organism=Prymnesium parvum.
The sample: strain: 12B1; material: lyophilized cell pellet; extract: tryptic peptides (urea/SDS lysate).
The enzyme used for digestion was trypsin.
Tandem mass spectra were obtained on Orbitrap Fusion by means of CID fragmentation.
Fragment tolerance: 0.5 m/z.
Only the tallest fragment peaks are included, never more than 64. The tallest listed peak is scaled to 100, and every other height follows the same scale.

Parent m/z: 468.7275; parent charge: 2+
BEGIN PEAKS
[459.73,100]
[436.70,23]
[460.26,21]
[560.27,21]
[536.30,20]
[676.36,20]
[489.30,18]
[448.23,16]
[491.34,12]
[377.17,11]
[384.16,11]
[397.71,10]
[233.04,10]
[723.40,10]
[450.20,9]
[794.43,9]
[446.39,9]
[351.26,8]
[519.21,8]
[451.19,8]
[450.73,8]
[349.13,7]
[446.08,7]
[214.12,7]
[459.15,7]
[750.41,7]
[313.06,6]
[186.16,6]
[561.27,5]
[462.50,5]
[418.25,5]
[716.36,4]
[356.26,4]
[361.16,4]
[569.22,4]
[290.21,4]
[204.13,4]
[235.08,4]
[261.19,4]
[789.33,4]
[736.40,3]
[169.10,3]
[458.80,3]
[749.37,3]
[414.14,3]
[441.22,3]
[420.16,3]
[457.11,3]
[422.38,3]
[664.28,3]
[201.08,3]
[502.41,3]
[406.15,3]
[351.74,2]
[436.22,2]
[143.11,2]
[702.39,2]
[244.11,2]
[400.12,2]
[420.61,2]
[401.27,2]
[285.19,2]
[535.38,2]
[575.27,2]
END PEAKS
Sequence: AAAYAAQDR
Probability correct: 99%
Other candidates: none
Modifications: none
Calculated monoisotopic mass: 935.4461 Da
Precursor mass error: -6.0 ppm
Bonds covered: 6 of 8
Species: Prymnesium parvum
Neutral mass: 935.440 Da
Residues whose order the peaks leave open: D8-R9
Interpreted peaks:
BEGIN PEAKS
[459.73,100] "precursor-18^2"
[436.70,23] "unassigned"
[460.26,21] "unassigned"
[560.27,21] "y5"
[536.30,20] "unassigned"
[676.36,20] "unassigned"
[489.30,18] "y4"
[448.23,16] "b5"
[491.34,12] "unassigned"
[377.17,11] "b4"
[384.16,11] "unassigned"
[397.71,10] "y7^2"
[233.04,10] "unassigned"
[723.40,10] "y6"
[450.20,9] "unassigned"
[794.43,9] "y7"
[446.39,9] "unassigned"
[351.26,8] "unassigned"
[519.21,8] "b6"
[451.19,8] "unassigned"
[450.73,8] "unassigned"
[349.13,7] "unassigned"
[446.08,7] "unassigned"
[214.12,7] "b3"
[459.15,7] "unassigned"
[750.41,7] "unassigned"
[313.06,6] "unassigned"
[186.16,6] "a3"
[561.27,5] "y5 iso1"
[462.50,5] "unassigned"
[418.25,5] "y3"
[716.36,4] "unassigned"
[356.26,4] "unassigned"
[361.16,4] "unassigned"
[569.22,4] "unassigned"
[290.21,4] "y2"
[204.13,4] "unassigned"
[235.08,4] "unassigned"
[261.19,4] "unassigned"
[789.33,4] "unassigned"
[736.40,3] "unassigned"
[169.10,3] "unassigned"
[458.80,3] "unassigned"
[749.37,3] "unassigned"
[414.14,3] "unassigned"
[441.22,3] "unassigned"
[420.16,3] "unassigned"
[457.11,3] "unassigned"
[422.38,3] "unassigned"
[664.28,3] "unassigned"
[201.08,3] "unassigned"
[502.41,3] "unassigned"
[406.15,3] "unassigned"
[351.74,2] "unassigned"
[436.22,2] "unassigned"
[143.11,2] "b2"
[702.39,2] "unassigned"
[244.11,2] "unassigned"
[400.12,2] "unassigned"
[420.61,2] "unassigned"
[401.27,2] "unassigned"
[285.19,2] "unassigned"
[535.38,2] "unassigned"
[575.27,2] "unassigned"
END PEAKS